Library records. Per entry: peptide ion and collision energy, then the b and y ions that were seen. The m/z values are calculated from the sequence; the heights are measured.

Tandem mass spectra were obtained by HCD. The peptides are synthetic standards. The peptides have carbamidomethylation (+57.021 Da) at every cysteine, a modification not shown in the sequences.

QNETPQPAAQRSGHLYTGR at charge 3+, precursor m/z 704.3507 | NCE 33
(175.119,0.01)(y1+) (243.109,0.05)(b2+) (372.151,0.03)(b3+)
(473.199,0.01)(b4+) (496.251,0.02)(y4+) (523.778,0.01)(y9++)
(587.807,0.02)(y10++) (609.336,0.01)(y5+) (623.326,0.03)(y11++)
(658.845,0.02)(y12++) (707.371,0.52)(y13++) (771.400,0.05)(y14++)
(803.416,0.01)(y7+) (819.927,1.00)(y15++) (870.450,0.19)(y16++)
(890.448,0.02)(y8+) (934.972,0.15)(y17++) (991.993,0.06)(y18++)

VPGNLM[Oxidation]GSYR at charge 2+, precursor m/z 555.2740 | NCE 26
(197.128,0.03)(b2+) (368.193,0.01)(b4+) (481.277,0.01)(b5+)
(482.236,0.03)(y4+) (505.740,1.00)(y9++) (629.271,0.04)(y5+)
(742.355,0.02)(y6+) (856.398,0.01)(y7+) (913.420,0.09)(y8+)
(1010.472,0.03)(y9+)

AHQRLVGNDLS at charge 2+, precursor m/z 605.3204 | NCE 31
(110.071,0.02)(immonium H) (209.103,0.21)(b2+) (219.134,0.04)(y2+)
(303.677,0.02)(b5++) (337.162,0.03)(b3+) (353.211,0.07)(b6++)
(381.722,0.02)(b7++) (438.744,0.06)(b8++) (493.263,0.02)(b4+)
(496.257,1.00)(b9++) (552.799,0.13)(b10++) (569.802,0.05)(y10++)
(606.347,0.04)(b5+) (705.415,0.12)(b6+) (762.437,0.03)(b7+)
(873.479,0.03)(y8+) (876.480,0.04)(b8+) (991.507,0.28)(b9+)
(1001.537,0.10)(y9+)

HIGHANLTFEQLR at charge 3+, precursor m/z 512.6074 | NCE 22
(175.119,0.10)(y1+) (223.119,0.06)(b4++) (251.150,0.13)(b2+)
(258.638,0.12)(b5++) (315.659,1.00)(b6++) (346.690,0.15)(y5++)
(372.201,0.98)(b7++) (397.214,0.17)(y6++) (416.262,0.16)(y3+)
(422.725,0.70)(b8++) (445.231,0.14)(b4+) (453.756,0.05)(y7++)
(496.259,0.11)(b9++) (516.268,0.07)(b5+) (545.304,0.37)(y4+)
(546.296,0.13)(y9++) (560.780,0.10)(b10++) (624.810,0.10)(b11++)
(630.311,0.16)(b6+) (643.336,0.23)(y11++) (681.352,0.05)(b12++)
(692.373,0.97)(y5+) (699.878,0.19)(y12++) (743.395,0.13)(b7+)
(793.420,0.96)(y6+) (906.504,0.18)(y7+) (1020.547,0.06)(y8+)
(1091.584,0.05)(y9+)

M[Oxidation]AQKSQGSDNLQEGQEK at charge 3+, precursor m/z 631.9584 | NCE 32
(147.113,0.17)(y1+) (219.080,0.25)(b2+) (276.155,0.27)(y2+)
(345.666,0.03)(b6++) (347.138,0.24)(b3+) (359.672,0.05)(y6++)
(404.214,0.06)(y3+) (416.214,0.06)(y7++) (417.692,0.05)(b8++)
(461.235,0.70)(y4+) (475.206,0.27)(b9++) (532.227,0.43)(b10++)
(562.265,0.08)(b5+) (588.769,0.36)(b11++) (590.278,1.00)(y5+)
(652.799,0.03)(b12++) (690.324,0.16)(b6+) (717.320,0.07)(b13++)
(718.337,0.90)(y6+) (747.345,0.09)(b7+) (774.368,0.08)(y14++)
(831.421,0.37)(y7+) (834.377,0.09)(b8+) (838.398,0.06)(y15++)
(873.916,0.06)(y16++) (945.464,0.21)(y8+) (949.404,0.23)(b9+)
(1060.491,0.11)(y9+) (1063.447,0.24)(b10+) (1147.523,0.06)(y10+)
(1176.531,0.06)(b11+) (1204.544,0.10)(y11+) (1419.635,0.03)(y13+)

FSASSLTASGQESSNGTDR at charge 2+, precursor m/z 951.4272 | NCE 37
(175.119,0.38)(y1+) (235.108,0.18)(b2+) (290.146,0.06)(y2+)
(306.145,0.05)(b3+) (393.177,0.06)(b4+) (448.215,0.15)(y4+)
(562.258,0.06)(y5+) (593.293,0.02)(b6+) (649.290,0.13)(y6+)
(736.322,0.33)(y7+) (865.365,0.21)(y8+) (993.423,0.10)(y9+)
(1050.445,0.60)(y10+) (1137.477,1.00)(y11+) (1208.514,0.73)(y12+)
(1309.562,0.80)(y13+) (1422.646,0.17)(y14+) (1509.678,0.18)(y15+)
(1667.747,0.02)(y17+)

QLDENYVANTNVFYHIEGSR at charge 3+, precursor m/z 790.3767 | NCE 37
(175.119,0.18)(y1+) (242.150,0.12)(b2+) (262.151,0.04)(y2+)
(319.172,0.49)(y3+) (349.683,0.20)(y6++) (357.177,0.07)(b3+)
(431.214,0.09)(y7++) (448.215,0.57)(y4+) (486.219,0.04)(b4+)
(504.749,0.09)(y8++) (554.283,0.06)(y9++) (561.299,0.53)(y5+)
(600.262,0.03)(b5+) (611.304,0.05)(y10++) (661.828,0.07)(y11++)
(698.358,0.83)(y6+) (718.849,0.05)(y12++) (754.368,0.08)(y13++)
(763.326,0.05)(b6+) (803.902,0.03)(y14++) (861.421,0.72)(y7+)
(942.455,0.02)(y16++) (1008.490,1.00)(y8+) (1107.558,0.27)(y9+)
(1221.601,0.26)(y10+) (1322.649,0.15)(y11+) (1436.692,0.12)(y12+)
(1507.729,0.22)(y13+) (1508.702,0.16)(b13+) (1606.797,0.05)(y14+)

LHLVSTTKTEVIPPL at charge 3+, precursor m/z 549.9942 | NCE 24
(132.102,0.02)(y1+) (229.155,0.30)(y2+) (251.150,0.10)(b2+)
(326.207,1.00)(y3+) (364.234,0.08)(b3+) (463.303,0.05)(b4+)
(549.824,0.08)(y10++) (550.335,0.26)(b5+) (555.811,0.08)(b10++)
(605.346,0.41)(b11++) (651.382,0.02)(b6+) (661.888,0.48)(b12++)
(710.414,0.06)(b13++) (752.430,0.02)(b7+) (1209.684,0.05)(b11+)

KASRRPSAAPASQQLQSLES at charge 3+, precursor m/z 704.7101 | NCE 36
(106.050,0.09)(y1+) (235.092,0.08)(y2+) (348.177,0.02)(y3+)
(427.751,0.01)(b8++) (463.270,0.06)(b9++) (511.796,0.03)(b10++)
(547.315,0.26)(b11++) (590.831,0.18)(b12++) (654.860,0.52)(b13++)
(718.889,1.00)(b14++) (775.432,0.41)(b15++) (839.461,0.33)(b16++)
(882.977,0.17)(b17++) (925.533,0.20)(b9+) (939.519,0.06)(b18++)
(1004.040,0.01)(b19++)

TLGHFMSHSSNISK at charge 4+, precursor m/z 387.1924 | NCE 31
(147.113,1.00)(y1+) (215.139,0.10)(b2+) (234.145,0.89)(y2+)
(347.229,0.18)(y3+) (386.701,0.24)(y7++) (425.536,0.46)(y11+++)
(430.217,0.28)(y8++) (444.544,0.61)(y12+++) (461.272,0.08)(y4+)
(482.238,0.37)(y13+++) (495.737,0.22)(y9++) (548.304,0.37)(y5+)
(569.271,0.49)(y10++) (600.267,0.18)(b11++) (635.336,0.86)(y6+)
(666.312,0.08)(y12++) (772.395,0.16)(y7+) (859.427,0.33)(y8+)
(990.467,0.06)(y9+)

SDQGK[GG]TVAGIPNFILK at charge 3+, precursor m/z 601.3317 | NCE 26
(147.113,0.02)(y1+) (203.066,0.05)(b2+) (260.197,0.02)(y2+)
(331.125,0.02)(b3+) (366.226,0.29)(y6++) (373.281,0.01)(y3+)
(388.146,0.01)(b4+) (415.704,0.02)(b7++) (422.768,0.02)(y7++)
(451.222,0.03)(b8++) (479.733,0.05)(b9++) (520.349,0.01)(y4+)
(536.275,0.03)(b10++) (630.284,0.04)(b5+) (634.392,0.02)(y5+)
(731.445,1.00)(y6+) (736.435,0.04)(y13++) (800.464,0.02)(y14++)
(830.400,0.04)(b7+) (844.529,0.03)(y7+) (901.551,0.19)(y8+)
(958.459,0.23)(b9+) (972.588,0.14)(y9+) (1071.543,0.05)(b10+)

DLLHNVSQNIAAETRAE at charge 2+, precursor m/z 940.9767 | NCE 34
(148.060,0.09)(y1+) (229.118,0.32)(b2+) (342.202,0.05)(b3+)
(375.199,0.05)(y3+) (476.246,0.47)(y4+) (479.261,0.51)(b4+)
(593.304,0.56)(b5+) (605.289,0.13)(y5+) (676.326,0.21)(y6+)
(692.373,0.32)(b6+) (747.363,0.44)(y7+) (770.379,0.69)(y14++)
(779.405,0.07)(b7+) (826.921,0.07)(y15++) (831.932,0.04)(b15++)
(860.447,0.15)(y8+) (883.463,0.07)(y16++) (974.490,0.27)(y9+)
(1021.506,0.10)(b9+) (1102.549,0.15)(y10+) (1134.590,0.07)(b10+)
(1189.581,1.00)(y11+) (1288.649,0.38)(y12+) (1402.692,0.41)(y13+)

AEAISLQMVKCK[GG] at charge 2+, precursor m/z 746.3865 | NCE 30
(201.087,0.47)(b2+) (261.156,0.13)(y1+) (272.124,1.00)(b3+)
(385.208,0.12)(b4+) (421.186,0.32)(y2+) (454.228,0.23)(y6++)
(472.240,0.16)(b5+) (510.770,0.02)(y7++) (549.281,0.60)(y3+)
(554.286,0.05)(y8++) (585.324,0.04)(b6+) (610.828,0.02)(y9++)
(646.347,0.04)(y10++) (648.350,0.31)(y4+) (710.868,0.01)(y11++)
(713.383,0.05)(b7+) (779.390,0.46)(y5+) (844.423,0.06)(b8+)
(907.449,0.37)(y6+) (943.492,0.02)(b9+) (1020.533,0.31)(y7+)
(1071.587,0.01)(b10+) (1107.565,0.83)(y8+) (1220.649,0.09)(y9+)
(1231.617,0.04)(b11+) (1291.686,0.06)(y10+)